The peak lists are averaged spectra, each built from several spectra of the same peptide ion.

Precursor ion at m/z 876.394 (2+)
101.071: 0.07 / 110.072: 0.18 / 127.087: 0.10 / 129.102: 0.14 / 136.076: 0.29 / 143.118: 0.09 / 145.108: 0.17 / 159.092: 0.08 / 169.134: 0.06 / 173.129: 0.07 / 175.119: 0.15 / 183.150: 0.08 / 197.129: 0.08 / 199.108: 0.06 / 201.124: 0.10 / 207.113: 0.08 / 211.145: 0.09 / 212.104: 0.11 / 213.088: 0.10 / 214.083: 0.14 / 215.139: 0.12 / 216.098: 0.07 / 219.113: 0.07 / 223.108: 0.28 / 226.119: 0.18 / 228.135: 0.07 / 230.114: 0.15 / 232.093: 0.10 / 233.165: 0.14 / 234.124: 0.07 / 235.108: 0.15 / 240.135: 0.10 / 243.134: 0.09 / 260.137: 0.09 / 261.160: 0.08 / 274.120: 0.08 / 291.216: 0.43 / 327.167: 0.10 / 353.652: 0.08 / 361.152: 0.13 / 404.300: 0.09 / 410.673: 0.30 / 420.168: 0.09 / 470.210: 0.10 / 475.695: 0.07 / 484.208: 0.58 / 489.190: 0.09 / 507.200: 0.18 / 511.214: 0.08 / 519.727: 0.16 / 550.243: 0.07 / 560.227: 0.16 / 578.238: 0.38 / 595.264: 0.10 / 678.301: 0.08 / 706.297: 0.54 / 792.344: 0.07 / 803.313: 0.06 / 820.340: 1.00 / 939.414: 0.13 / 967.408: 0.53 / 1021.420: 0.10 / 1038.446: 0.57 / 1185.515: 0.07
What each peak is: 223.108 [y2] | 260.137 [b1] | 420.168 [b2] | 507.200 [b3] | 578.238 [b4] | 706.297 [b5] | 820.340 [b6] | 967.408 [b7] | 1038.446 [b8] | 1185.515 [b9] | 489.190 [b3-H2O] | 560.227 [b4-H2O] | 803.313 [b6-NH3] | 1021.420 [b8-NH3] | 550.243 [a4] | 678.301 [a5] | 792.344 [a6] | 939.414 [a7] | 214.083 [internal SGS-H2O] | 232.093 [internal SGS] | 101.071 [Imm-Q] | 145.108 [whole tag]
Best match: (+144.10)-DC(+57.02)SAQNFAFSGSLFG
Confidence: 99%
Modified residues: an iTRAQ 4-plex tag on the N-terminus and carbamidomethylation on C2 | Theoretical neutral mass: 1750.7743 Da | Backbone bonds with an ion: 10 of 14

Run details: Taxonomy: Plasmodium falciparum. For these spectra the fragmentation method was HCD.